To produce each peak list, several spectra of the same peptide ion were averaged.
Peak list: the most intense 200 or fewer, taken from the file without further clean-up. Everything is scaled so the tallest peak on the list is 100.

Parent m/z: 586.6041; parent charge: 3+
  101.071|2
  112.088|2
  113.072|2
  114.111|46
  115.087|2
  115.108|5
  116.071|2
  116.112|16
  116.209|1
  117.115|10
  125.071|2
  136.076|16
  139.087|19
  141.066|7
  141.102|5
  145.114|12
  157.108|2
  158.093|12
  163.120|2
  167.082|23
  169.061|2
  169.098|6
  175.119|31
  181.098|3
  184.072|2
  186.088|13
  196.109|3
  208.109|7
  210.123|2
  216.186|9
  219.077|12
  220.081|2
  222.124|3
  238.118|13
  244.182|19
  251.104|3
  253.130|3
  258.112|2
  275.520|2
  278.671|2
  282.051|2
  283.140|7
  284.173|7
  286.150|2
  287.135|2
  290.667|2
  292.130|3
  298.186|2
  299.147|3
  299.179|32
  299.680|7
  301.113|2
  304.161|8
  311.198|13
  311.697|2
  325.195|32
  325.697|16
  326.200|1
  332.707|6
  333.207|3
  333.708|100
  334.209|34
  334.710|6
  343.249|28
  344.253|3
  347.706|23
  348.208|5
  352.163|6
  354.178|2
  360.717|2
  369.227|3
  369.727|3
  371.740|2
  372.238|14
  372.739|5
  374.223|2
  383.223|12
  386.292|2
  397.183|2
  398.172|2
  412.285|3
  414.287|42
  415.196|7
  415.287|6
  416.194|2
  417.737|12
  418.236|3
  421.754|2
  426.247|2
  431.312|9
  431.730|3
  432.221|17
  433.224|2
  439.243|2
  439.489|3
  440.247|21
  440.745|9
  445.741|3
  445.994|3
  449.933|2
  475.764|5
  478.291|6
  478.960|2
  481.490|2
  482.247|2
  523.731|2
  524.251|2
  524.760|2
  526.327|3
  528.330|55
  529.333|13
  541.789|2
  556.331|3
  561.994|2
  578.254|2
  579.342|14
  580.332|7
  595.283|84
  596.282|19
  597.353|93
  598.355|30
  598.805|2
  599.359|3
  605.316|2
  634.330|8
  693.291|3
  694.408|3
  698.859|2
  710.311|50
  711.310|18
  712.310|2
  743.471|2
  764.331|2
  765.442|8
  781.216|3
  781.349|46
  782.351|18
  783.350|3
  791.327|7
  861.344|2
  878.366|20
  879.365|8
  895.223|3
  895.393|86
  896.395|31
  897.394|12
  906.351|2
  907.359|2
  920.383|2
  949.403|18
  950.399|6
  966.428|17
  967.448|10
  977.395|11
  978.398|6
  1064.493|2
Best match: [iTRAQ4plex]-VVANS[Phospho]PANADYQER
ID confidence: 0.99
Calculated mass: 1756.7903 Da; Intensity explained: 59%; Cleavages seen: 12 of 13; Residues whose order the peaks leave open: S5-P6
Matched peaks:
- immonium Q, 101.071
- immonium R-NH3, 112.088
- tag reporter, 114.111
- tag reporter, 115.108
- tag reporter, 116.112
- tag reporter, 117.115
- immonium Y, 136.076
- internal PA-CO, 141.102
- y1-H2O, 157.108
- y1-NH3, 158.093
- internal PA, 169.098
- y1, 175.119
- internal AN, 186.088
- a1, 216.186
- b1, 244.182
- internal QE, 258.112
- internal NS[Phospho], 282.051
- internal PAN, 283.140
- y2-H2O, 286.150
- y2-NH3, 287.135
- internal YQ, 292.130
- internal NAD, 301.113
- y2, 304.161
- b2, 343.249
- b2 isotope, 344.253
- internal PANA, 354.178
- a3, 386.292
- b3, 414.287
- y3-NH3, 415.196
- b3 isotope, 415.287
- y3-NH3 isotope, 416.194
- y3, 432.221
- y3 isotope, 433.224
- y9-NH3++, 523.731
- b4, 528.330
- b4 isotope, 529.333
- y4-NH3, 578.254
- y4, 595.283
- y4 isotope, 596.282
- b5-H3PO4, 597.353
- b5-H3PO4 isotope, 598.355
- b5-H3PO4 2nd isotope, 599.359
- y5-NH3, 693.291
- b6-H3PO4, 694.408
- y5, 710.311
- y5 isotope, 711.310
- y5 2nd isotope, 712.310
- y6-NH3, 764.331
- b7-H3PO4, 765.442
- y6, 781.349
- y6 isotope, 782.351
- y6 2nd isotope, 783.350
- y7-NH3, 878.366
- y7-NH3 isotope, 879.365
- y7, 895.393
- y7 isotope, 896.395
- y7 2nd isotope, 897.394
- y8-NH3, 949.403
- y8-NH3 isotope, 950.399
- y8, 966.428

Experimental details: The analysed material came from Mus musculus. Fragmentation method: HCD.